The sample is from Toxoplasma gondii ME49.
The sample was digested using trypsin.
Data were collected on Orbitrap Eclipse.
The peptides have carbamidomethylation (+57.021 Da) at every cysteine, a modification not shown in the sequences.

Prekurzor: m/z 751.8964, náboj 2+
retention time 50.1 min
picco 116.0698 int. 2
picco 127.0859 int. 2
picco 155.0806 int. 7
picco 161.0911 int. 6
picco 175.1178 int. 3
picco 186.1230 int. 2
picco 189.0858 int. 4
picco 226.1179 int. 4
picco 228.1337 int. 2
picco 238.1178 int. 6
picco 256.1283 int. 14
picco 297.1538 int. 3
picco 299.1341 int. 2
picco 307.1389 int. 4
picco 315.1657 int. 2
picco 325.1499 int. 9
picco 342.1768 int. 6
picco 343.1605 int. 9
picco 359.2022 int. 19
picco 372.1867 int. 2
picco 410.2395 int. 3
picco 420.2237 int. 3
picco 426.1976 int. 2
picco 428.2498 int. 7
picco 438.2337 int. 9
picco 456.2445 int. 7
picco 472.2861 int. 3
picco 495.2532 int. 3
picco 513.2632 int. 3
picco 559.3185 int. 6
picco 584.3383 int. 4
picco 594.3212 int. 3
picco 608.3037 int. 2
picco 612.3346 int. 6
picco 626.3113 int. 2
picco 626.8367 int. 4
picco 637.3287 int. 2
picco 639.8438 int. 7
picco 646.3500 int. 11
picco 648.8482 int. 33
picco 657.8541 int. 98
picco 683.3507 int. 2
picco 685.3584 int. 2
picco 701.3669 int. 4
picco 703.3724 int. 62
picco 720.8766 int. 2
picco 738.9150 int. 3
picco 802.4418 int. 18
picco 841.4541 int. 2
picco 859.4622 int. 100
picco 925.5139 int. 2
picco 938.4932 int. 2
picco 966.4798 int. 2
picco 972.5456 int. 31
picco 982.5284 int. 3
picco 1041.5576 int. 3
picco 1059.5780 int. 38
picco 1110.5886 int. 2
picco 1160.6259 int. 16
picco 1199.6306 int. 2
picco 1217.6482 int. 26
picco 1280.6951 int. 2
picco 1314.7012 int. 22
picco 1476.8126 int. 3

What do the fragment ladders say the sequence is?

The precursor ion at m/z 751.8964 carries charge 2+, so its neutral mass is 1501.778 Da.

Start at 19.018 (water plus a proton) and follow the y series from the C-terminus:
y1 175.1178: +156.1000 = R
y3 359.2022: +184.0844 = possibly P + S
y4 472.2861: +113.0839 = L/I
y5 559.3185: +87.0324 = S
y6 646.3500: +87.0315 = S
y7 703.3724: +57.0224 = G
y8 802.4418: +99.0694 = V
y9 859.4622: +57.0204 = G
y10 972.5456: +113.0834 = L/I
y11 1059.5780: +87.0324 = S
y12 1160.6259: +101.0479 = T
y13 1217.6482: +57.0223 = G
y14 1314.7012: +97.0530 = P
Remaining mass between the last y ion and MH+: 188.08 = possibly S + T

b ladder, read from the N-terminal end, beginning with a proton (1.007):
b2 189.0858: +188.0785 = possibly G + M, or S + T
b4 343.1605: +154.0747 = possibly G + P

Reading, N- to C-terminus: <188.0785>PGTSLGVGSSL<184.0844>R (unresolved stretches are given as masses). L stands for leucine or isoleucine, which have the same mass.

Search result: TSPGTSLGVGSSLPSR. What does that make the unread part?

TS weighs 188.080, for the gap of 188.0785.
PS weighs 184.085, for the gap of 184.0844.
Its calculated mass is 1501.774 Da, and the precursor gives 1501.778.

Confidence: 99%
Assignments:
127.0859: int PG-CO
155.0806: int PG
161.0911: a2
175.1178: y1
189.0858: b2
238.1178: int PGT-H2O
256.1283: int PGT
315.1657: a4
325.1499: b4-H2O
342.1768: y3-NH3
343.1605: b4
359.2022: y3
426.1976: b5-H2O
456.2445: int PGTSL
472.2861: y4
513.2632: int PGTSLG
559.3185: y5
626.3113: b7-H2O
646.3500: y6
648.8482: y14-H2O^2
657.8541: y14^2
685.3584: y7-H2O
701.3669: y15^2
703.3724: y7
802.4418: y8
841.4541: y9-H2O
859.4622: y9
972.5456: y10
1041.5576: y11-H2O
1059.5780: y11
1160.6259: y12
1199.6306: y13-H2O
1217.6482: y13
1314.7012: y14